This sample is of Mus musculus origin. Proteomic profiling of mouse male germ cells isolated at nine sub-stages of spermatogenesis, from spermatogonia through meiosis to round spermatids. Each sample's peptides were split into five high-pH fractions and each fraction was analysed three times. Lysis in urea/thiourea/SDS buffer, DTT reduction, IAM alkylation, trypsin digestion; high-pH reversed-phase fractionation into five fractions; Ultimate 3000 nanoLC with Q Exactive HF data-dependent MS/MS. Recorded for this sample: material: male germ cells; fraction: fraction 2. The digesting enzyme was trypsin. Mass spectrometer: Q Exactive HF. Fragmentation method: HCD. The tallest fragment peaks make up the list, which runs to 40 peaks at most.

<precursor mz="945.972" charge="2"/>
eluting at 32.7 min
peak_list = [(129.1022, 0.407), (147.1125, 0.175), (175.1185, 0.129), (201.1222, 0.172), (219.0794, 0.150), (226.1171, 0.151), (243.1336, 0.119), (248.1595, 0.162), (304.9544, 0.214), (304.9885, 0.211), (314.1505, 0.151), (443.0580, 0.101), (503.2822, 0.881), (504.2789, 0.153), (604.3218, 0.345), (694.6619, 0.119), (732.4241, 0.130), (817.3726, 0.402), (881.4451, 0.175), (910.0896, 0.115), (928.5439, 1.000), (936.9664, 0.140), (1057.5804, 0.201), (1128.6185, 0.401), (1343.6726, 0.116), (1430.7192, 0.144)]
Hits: {"MSLESSQAEPVKTPASTK": "firm, 99%"}
Formula: C79H135N21O30S | Bond coverage: 9 of 17 | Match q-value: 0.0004 | Protein match: Proliferation marker protein Ki-67 (Mki67, E9PVX6) | Species: Mus musculus
Fragment ions: {"y9": 928.5439, "y5": 503.2822, "y1-H2O": 129.1022, "y11": 1128.6185, "y6": 604.3218, "y10": 1057.5804, "y1": 147.1125, "int. SL": 201.1222, "y2": 248.1595, "b3-H2O": 314.1505, "b2": 219.0794, "p-H2O²⁺": 936.9664, "y7": 732.4241, "int. LE": 243.1336}